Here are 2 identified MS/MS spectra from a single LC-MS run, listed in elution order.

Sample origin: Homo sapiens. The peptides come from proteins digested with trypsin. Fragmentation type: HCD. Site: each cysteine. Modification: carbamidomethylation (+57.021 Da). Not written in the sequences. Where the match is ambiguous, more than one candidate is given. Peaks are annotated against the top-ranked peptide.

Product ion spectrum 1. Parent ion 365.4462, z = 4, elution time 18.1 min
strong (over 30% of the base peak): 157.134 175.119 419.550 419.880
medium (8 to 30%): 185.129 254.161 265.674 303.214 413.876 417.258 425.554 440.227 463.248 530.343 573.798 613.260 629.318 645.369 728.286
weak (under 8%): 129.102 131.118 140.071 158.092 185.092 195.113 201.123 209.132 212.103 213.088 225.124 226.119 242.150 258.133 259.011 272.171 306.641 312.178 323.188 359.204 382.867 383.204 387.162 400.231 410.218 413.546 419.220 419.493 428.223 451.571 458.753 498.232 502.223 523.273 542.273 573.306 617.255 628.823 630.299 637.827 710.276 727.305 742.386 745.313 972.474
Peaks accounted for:
y1 +R	175.119
y2 +K	303.214
y3 +N	417.258
y3²⁺	209.132
y4 +L	530.343
y4²⁺	265.674
y5 +D	645.369
y5²⁺	323.188
y7²⁺ +RN[Deamidated]	458.753
y8²⁺ +E	523.273
y9²⁺ +T	573.798
y9³⁺	382.867
y10²⁺ +Q	637.827
y10³⁺	425.554
y11³⁺ +L	463.248
b2 +AL	185.129
y1-NH3	158.092
y3-NH3	400.231
y6-H2O	742.386
y10-H2O²⁺	628.823
y10-NH3²⁺	629.318
a2	157.134
internal-LQ	242.150
internal-RN[Deamidated]D	387.162
internal-TERN[Deamidated]	502.223
y9³⁺ M+1	383.204
Likeliest peptide: ALQTERN[Deamidated]DLNKR
How sure: confident
Molecular formula: C59H103N21O22 | Bonds covered: 10 of 11 | Protein: Alpha-taxilin (TXLNA, P40222)

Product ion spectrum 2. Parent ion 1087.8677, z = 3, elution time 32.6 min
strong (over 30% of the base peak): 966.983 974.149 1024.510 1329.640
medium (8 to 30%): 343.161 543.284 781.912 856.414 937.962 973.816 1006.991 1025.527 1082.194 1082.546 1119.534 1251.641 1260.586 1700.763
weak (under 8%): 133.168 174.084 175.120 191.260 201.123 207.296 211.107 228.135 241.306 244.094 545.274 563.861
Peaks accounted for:
y1 +R	175.120
y11	1024.510
y15²⁺	781.912
y19²⁺	966.983
y30³⁺	973.816
b2 +VQ	228.135
b3 +D	343.161
b5 +LS	543.284
b9	856.414
b14	1329.640
b22²⁺	1119.534
b26²⁺	1260.586
b2-NH3	211.107
p-NH3³⁺	1082.194
internal-LS	201.123
internal-QD	244.094
y30³⁺ M+1	974.149
Likeliest peptide: VQDLSAGGQGSLTDSGPERRPEGPGAQAPSSPR
How sure: probable
Molecular formula: C133H217N45O51 | Bonds covered: 9 of 32 | Protein: Alpha-taxilin (TXLNA, P40222)